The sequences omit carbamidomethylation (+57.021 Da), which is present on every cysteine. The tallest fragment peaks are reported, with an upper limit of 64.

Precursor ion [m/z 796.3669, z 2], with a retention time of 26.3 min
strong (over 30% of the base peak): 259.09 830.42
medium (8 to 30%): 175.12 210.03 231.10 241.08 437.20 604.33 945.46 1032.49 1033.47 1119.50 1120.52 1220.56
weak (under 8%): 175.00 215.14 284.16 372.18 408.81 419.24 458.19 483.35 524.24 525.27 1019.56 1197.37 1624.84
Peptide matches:
* EELTSSDPEGQIMR, near certain, 99%
Modifications: none; Molecular formula: C64H106N18O27S; Calculated monoisotopic mass: 1590.7196 Da; Precursor error: -0.2 ppm; Explained intensity: 74%; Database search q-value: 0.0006
Assigned peaks: 175.12 is y1; 215.14 is int(LT); 231.10 is a2; 241.08 is b2-H2O; 259.09 is b2; 372.18 is b3; 419.24 is y3; 604.33 is y5; 830.42 is y7; 945.46 is y8; 1032.49 is y9; 1119.50 is y10; 1220.56 is y11

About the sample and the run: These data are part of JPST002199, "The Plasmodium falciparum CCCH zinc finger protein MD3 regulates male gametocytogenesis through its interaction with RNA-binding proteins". The sample: organism: Plasmodium falciparum. Proteins were subjected to digestion with trypsin. Fragment ions were generated by HCD.